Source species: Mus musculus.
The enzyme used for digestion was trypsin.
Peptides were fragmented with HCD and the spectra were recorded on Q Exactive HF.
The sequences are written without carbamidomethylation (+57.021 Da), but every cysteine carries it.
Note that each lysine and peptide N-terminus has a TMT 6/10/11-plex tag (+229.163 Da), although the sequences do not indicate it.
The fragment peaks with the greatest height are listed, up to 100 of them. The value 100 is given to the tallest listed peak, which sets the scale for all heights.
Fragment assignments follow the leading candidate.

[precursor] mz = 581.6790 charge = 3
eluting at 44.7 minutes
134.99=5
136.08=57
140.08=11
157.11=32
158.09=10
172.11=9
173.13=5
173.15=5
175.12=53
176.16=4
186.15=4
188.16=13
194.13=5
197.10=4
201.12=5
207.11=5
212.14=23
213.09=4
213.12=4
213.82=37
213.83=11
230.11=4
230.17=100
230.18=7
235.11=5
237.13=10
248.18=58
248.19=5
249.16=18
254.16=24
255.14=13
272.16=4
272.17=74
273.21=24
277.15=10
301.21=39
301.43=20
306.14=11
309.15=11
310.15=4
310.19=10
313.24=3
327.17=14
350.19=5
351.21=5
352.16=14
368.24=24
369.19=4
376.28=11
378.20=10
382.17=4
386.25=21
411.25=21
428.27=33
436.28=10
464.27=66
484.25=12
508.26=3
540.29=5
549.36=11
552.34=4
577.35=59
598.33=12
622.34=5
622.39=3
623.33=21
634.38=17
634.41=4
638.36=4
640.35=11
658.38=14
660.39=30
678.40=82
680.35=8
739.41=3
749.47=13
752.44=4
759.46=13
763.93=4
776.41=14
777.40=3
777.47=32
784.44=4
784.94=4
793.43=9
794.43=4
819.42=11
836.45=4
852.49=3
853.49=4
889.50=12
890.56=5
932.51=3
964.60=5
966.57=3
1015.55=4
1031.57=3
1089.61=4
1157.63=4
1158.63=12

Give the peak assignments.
{"y1 +R": 175.12, "y2 +P": 272.17, "y3 +R": 428.27, "y5 +PD": 640.35, "b1 +A": 301.21, "b2 +Y": 464.27, "b3 +L": 577.35, "b4 +T": 678.40, "b5 +V": 777.47, "b6 +L": 890.56, "b8^2 +GR": 552.34, "b10^2 +PD": 658.38, "y1-H2O": 157.11, "y1-NH3": 158.09, "y2-H2O": 254.16, "y2-NH3": 255.14, "y3-NH3": 411.25, "y5-H2O": 622.34, "y5-NH3": 623.33, "y7-NH3": 836.45, "b4-H2O": 660.39, "b5-H2O": 759.46, "a1": 273.21, "a2": 436.28, "a3": 549.36, "a5": 749.47, "internal TV-CO": 173.13, "internal TV": 201.12, "internal PD": 213.09, "internal YL-CO": 249.16, "internal YL": 277.15, "internal RPD": 369.19, "internal YLT": 378.20, "immonium Y": 136.08, "intact tag": 230.17}

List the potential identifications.
AYLTVLGRPDRPR
Estimated confidence: very strong, 99%

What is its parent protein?
MKIAA0756 protein (Nfasc, Q6ZQ54), residues 693 to 705.

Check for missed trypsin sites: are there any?
None.

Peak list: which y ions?
y1, y2, y3 and y5.